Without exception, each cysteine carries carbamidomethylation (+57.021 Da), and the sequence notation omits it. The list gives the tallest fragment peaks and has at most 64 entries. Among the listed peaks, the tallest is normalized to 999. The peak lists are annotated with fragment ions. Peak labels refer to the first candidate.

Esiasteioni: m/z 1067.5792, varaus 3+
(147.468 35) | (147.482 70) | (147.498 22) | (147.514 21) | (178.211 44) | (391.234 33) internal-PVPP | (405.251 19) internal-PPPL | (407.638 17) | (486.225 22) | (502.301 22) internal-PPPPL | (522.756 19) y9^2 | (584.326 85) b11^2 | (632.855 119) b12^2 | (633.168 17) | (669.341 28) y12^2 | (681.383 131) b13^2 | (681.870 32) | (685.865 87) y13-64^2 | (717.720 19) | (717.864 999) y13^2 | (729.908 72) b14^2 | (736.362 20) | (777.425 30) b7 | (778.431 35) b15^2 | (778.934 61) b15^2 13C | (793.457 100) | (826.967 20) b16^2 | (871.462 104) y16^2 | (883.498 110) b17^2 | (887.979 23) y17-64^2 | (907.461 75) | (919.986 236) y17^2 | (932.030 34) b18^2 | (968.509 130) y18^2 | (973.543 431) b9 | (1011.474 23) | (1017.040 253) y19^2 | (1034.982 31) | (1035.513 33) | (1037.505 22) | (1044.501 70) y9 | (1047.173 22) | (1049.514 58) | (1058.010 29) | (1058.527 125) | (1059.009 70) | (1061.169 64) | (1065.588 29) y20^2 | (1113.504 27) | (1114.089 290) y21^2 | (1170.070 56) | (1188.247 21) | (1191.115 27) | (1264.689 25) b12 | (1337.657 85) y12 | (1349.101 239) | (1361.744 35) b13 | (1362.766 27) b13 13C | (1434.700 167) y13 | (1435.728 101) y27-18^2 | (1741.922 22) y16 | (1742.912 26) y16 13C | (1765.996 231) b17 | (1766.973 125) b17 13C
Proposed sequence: PLTQLSHPVPPPPPPPLPPPVPCAPPM[Oxidation]LSR as its M+1 isotope
Confidence: fairly confident
Other possibilities: none found
Modified residues: oxidation on M27 | Molecular formula: C149H235N37O37S2 | Theoretical neutral mass: 3198.7086 Da | Intensity explained: 76% | Cleavages seen: 12 of 29 | Precursor neutral mass: 3199.716 Da (M+1 peak)

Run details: Sample conditions: run type: standard; material: synthetic tryptic peptide pool. Setup: Orbitrap Fusion ETD, HCD. Sample: chemically synthesised peptides.